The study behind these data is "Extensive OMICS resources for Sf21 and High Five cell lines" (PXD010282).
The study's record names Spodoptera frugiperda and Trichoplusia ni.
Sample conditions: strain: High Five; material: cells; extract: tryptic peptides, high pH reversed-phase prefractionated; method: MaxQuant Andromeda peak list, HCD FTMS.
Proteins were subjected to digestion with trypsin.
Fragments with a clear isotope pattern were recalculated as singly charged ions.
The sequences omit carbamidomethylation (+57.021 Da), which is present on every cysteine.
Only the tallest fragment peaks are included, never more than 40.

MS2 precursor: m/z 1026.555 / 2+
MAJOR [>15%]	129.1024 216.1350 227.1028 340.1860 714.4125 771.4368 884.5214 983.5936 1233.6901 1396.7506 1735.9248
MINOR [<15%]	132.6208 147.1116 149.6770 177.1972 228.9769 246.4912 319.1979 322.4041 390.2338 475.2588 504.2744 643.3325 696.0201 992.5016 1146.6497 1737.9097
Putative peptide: TSKPELYSYVLGPINATAK [very strong]
Formula: C94H150N22O29 | Explained intensity: 88% | Bonds covered: 12 of 18 | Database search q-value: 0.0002 | Protein match: Vacuolar protein sorting-associated protein 13 (LOC113507727, A0A7E5X254) | Residues: 241-259 | Taxon: Trichoplusia ni | Order not shown by the fragments: T1-K3, P4-L6, P13-I14, T17-A18
Assigned peaks: 147.1116 = y1; 319.1979 = y3; 390.2338 = y4; 504.2744 = y5; 714.4125 = y7; 771.4368 = y8; 884.5214 = y9; 983.5936 = y10; 1146.6497 = y11; 1233.6901 = y12; 1396.7506 = y13; 1735.9248 = y16; 129.1024 = y1-H2O; 216.1350 = int(SK); 227.1028 = int(PE); 340.1860 = int(PEL)